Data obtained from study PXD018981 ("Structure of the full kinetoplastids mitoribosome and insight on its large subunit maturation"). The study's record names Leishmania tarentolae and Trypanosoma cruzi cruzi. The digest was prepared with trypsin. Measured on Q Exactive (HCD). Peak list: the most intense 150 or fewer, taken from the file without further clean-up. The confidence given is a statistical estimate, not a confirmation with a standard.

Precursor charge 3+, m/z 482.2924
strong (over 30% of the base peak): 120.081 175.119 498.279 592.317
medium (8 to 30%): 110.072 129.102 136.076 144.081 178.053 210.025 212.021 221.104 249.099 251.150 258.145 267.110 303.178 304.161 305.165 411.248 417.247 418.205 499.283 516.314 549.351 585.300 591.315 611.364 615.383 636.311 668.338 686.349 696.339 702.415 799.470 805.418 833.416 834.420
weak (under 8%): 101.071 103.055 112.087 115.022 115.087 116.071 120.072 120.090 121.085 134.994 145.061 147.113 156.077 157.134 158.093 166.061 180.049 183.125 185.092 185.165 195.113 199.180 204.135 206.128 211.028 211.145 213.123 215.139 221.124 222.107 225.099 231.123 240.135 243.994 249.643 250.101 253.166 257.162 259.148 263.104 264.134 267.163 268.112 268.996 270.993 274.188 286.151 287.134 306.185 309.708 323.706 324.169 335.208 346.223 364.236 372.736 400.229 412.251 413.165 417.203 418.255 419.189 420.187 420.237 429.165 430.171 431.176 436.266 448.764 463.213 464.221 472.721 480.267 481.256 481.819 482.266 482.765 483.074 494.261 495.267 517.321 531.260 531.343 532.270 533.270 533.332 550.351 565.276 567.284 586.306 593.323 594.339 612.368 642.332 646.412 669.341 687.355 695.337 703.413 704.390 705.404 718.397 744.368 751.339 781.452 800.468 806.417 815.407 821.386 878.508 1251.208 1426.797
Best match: GKHLLPPSVVLER (98%)
PTMs: none
Molecular formula: C66H113N19O17
Monoisotopic mass: 1443.8562 Da
Error: -0.6 ppm
Share of listed intensity explained: 23%
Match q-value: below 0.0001
From protein: Uncharacterized protein (LtaPh_0304900, A0A640KCT2)
Peak identities: 175.119 [y1], 304.161 [y2], 516.314 [y4], 110.072 [imm(H)], 417.247 [y3], 799.470 [y7], 549.351 [b5], 305.165 [y2 M+1], 702.415 [y6], 615.383 [y5], 800.468 [y7 M+1], 703.413 [y6 M+1], 436.266 [b4], 781.452 [y7-H2O], 448.764 [y8++], 286.151 [y2-H2O], 158.093 [y1-NH3], 287.134 [y2-NH3], 112.087 [imm(R-NH3)], 550.351 [b5 M+1], 517.321 [y4 M+1], 878.508 [y8-H2O], 531.343 [b5-H2O], 323.706 [b6++], 364.236 [HLL internal]
Another precursor seems to contribute: ELRADTFISHVR/3 at m/z 481.93, with 274.188 [y2], 411.248 [y3], 498.279 [y4], 585.300 [b5], 611.364 [y5], 686.349 [b6], 833.416 [b7]